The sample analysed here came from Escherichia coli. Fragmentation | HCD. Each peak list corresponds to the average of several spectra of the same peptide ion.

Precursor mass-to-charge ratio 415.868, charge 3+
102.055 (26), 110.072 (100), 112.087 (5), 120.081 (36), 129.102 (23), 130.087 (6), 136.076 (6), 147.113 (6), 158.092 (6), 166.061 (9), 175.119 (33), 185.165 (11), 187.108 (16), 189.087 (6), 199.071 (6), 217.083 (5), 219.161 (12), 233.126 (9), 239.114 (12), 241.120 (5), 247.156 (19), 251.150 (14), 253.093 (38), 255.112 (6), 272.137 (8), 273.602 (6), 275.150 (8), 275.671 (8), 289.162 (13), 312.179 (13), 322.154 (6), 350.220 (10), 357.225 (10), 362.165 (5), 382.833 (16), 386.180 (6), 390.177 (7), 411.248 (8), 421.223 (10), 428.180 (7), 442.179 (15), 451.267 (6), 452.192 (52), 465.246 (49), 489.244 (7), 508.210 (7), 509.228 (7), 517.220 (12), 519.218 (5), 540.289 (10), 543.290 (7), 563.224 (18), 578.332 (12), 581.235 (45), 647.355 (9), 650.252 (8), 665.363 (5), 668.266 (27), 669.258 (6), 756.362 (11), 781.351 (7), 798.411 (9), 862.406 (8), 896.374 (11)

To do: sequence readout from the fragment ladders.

Charge 3+ and m/z 415.868 put the neutral mass of the precursor at 1244.582 Da.

In the y series, reading runs from the C-terminus and begins at water plus a proton (19.018):
y1 175.119: +156.101 = R
y2 289.162: +114.043 = N
y3 452.192: +163.030 = M(+31.99)
y4 581.235: +129.043 = E
y5 668.266: +87.031 = S
y6 781.351: +113.085 = L/I
y7 896.374: +115.023 = D
Gap between the last y ion and the whole peptide (MH+): 349.22 = an unresolved gap

b ladder, starting at 1.007 for a proton, read from the N-terminus:
b 350.220: +349.213 = an unresolved gap
b 465.246: +115.026 = D
b 578.332: +113.086 = L/I
b 665.363: +87.031 = S

So far the sequence reads [gap 349.213]DLSEM(+31.99)NR, with masses in place of the unread parts. I and L are not distinguished.

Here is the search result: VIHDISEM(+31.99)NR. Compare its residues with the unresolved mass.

The gap of 349.213 is VIH, calculated 349.211.
Calculated mass 1244.582 Da; observed 1244.582 Da.

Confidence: confident
Identified fragments: 102.055 (E immonium), 110.072 (H immonium), 112.087 (R-NH3 immonium), 158.092 (y1-NH3), 175.119 (y1), 185.165 (a2), 189.087 (internal SE-CO), 199.071 (internal SE-H2O), 217.083 (internal SE), 233.126 (b4++), 251.150 (internal IH), 253.093 (internal HD), 272.137 (y2-NH3), 289.162 (y2), 350.220 (b3), 452.192 (y3), 465.246 (b4), 517.220 (y8++), 563.224 (y4-H2O), 578.332 (b5), 581.235 (y4), 647.355 (b6-H2O), 650.252 (y5-H2O), 665.363 (b6), 668.266 (y5), 669.258 (y5 isotope), 781.351 (y6), 896.374 (y7)